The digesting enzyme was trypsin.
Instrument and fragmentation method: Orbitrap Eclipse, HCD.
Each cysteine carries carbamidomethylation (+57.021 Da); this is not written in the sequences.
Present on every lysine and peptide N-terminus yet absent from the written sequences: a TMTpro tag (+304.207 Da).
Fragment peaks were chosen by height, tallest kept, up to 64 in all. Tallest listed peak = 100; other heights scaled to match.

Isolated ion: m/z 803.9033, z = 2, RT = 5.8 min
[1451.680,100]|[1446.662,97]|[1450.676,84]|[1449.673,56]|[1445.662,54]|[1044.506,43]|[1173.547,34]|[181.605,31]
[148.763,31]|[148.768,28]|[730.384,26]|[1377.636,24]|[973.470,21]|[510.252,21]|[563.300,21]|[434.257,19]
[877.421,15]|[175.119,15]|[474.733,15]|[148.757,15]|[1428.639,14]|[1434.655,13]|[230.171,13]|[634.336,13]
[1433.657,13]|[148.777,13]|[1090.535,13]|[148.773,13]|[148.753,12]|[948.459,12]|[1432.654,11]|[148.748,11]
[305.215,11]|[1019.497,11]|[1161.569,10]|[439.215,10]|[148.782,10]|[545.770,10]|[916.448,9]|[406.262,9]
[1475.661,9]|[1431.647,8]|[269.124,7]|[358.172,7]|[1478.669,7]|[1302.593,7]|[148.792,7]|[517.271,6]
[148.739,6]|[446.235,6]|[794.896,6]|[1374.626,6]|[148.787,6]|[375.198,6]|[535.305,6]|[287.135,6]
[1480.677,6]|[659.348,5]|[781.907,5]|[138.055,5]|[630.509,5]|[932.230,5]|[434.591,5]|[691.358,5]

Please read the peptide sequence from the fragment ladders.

The precursor at m/z 803.9033, charge 2+, has a neutral mass of 1605.792 Da.

Take water plus a proton (19.018) as the start and read the y series from the C-terminus:
y1 175.119: +156.101 = R
y3 375.198: +200.079 = a mass that would fit A + E
y4 446.235: +71.037 = A
y5 517.271: +71.036 = A
y7 659.348: +142.077 = tentatively A + A
y8 730.384: +71.036 = A
y ion 916.448: +186.064 = a mass that would fit W, or A + D, or E + G
y ion 973.470: +57.022 = G
y ion 1044.506: +71.036 = A
y ion 1173.547: +129.041 = E
Gap between the last y ion and the whole peptide (MH+): 433.25 = E with the terminal +304.21

Starting from a proton (1.007), the b series reads from the N-terminus:
b1 434.257: +433.250 = E with the terminal +304.21
b2 563.300: +129.043 = E
b3 634.336: +71.036 = A
b4 691.358: +57.022 = G
b ion 877.421: +186.063 = a mass that would fit W, or A + D, or E + G
b ion 948.459: +71.038 = A
b ion 1019.497: +71.038 = A
b ion 1090.535: +71.038 = A
b ion 1161.569: +71.034 = A

Reading, N- to C-terminus: EEAG[gap 186.063]AAAAA[gap 200.079]R (unresolved stretches are given as masses).

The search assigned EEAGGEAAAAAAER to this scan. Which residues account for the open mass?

GE accounts for the 186.063 gap (calc. 186.064).
AE accounts for the 200.079 gap (calc. 200.080).
The peptide's calculated mass is 1605.792 Da.

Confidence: near certain
What each peak is: [(175.12, "y(1)+"), (287.14, "y(2)-NH3+"), (305.22, "whole tag"), (358.17, "y(3)-NH3+"), (375.20, "y(3)+"), (406.26, "a(1)+"), (434.26, "b(1)+"), (446.24, "y(4)+"), (517.27, "y(5)+"), (535.31, "a(2)+"), (563.30, "b(2)+"), (634.34, "b(3)+"), (659.35, "y(7)+"), (691.36, "b(4)+"), (730.38, "y(8)+"), (794.90, "prec-H2O++"), (877.42, "b(6)+"), (916.45, "y(10)+"), (948.46, "b(7)+"), (973.47, "y(11)+"), (1019.50, "b(8)+"), (1044.51, "y(12)+"), (1090.54, "b(9)+"), (1161.57, "b(10)+"), (1173.55, "y(13)+")]